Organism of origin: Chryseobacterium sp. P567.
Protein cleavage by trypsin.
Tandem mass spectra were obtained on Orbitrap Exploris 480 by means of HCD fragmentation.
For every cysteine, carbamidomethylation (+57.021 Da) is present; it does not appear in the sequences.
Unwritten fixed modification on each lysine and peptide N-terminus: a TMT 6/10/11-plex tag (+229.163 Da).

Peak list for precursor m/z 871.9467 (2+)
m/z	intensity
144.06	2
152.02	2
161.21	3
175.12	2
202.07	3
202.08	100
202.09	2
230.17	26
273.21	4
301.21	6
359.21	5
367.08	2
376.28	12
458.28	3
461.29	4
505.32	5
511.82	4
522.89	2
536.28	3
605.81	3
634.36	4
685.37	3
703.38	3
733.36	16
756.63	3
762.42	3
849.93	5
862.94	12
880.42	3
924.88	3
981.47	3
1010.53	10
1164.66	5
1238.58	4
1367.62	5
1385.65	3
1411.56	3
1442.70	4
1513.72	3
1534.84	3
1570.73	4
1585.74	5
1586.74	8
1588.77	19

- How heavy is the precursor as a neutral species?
  1741.879 Da, from (m/z − 1.00728) × 2.

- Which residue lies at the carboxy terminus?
  Lysine (K)

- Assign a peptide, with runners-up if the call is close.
  * ATSEDFTQEEK (confidence 99%)

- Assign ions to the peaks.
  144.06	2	?
152.02	2	?
161.21	3	?
175.12	2	?
202.07	3	?
202.08	100	?
202.09	2	?
230.17	26	intact tag
273.21	4	a1+
301.21	6	b1+
359.21	5	?
367.08	2	?
376.28	12	y1+
458.28	3	?
461.29	4	a3+
505.32	5	y2+
511.82	4	?
522.89	2	?
536.28	3	?
605.81	3	?
634.36	4	y3+
685.37	3	?
703.38	3	?
733.36	16	b5+
756.63	3	?
762.42	3	y4+
849.93	5	?
862.94	12	precursor-H2O++
880.42	3	b6+
924.88	3	?
981.47	3	b7+
1010.53	10	y6+
1164.66	5	?
1238.58	4	b9+
1367.62	5	b10+
1385.65	3	?
1411.56	3	?
1442.70	4	y10+
1513.72	3	?
1534.84	3	?
1570.73	4	?
1585.74	5	?
1586.74	8	?
1588.77	19	?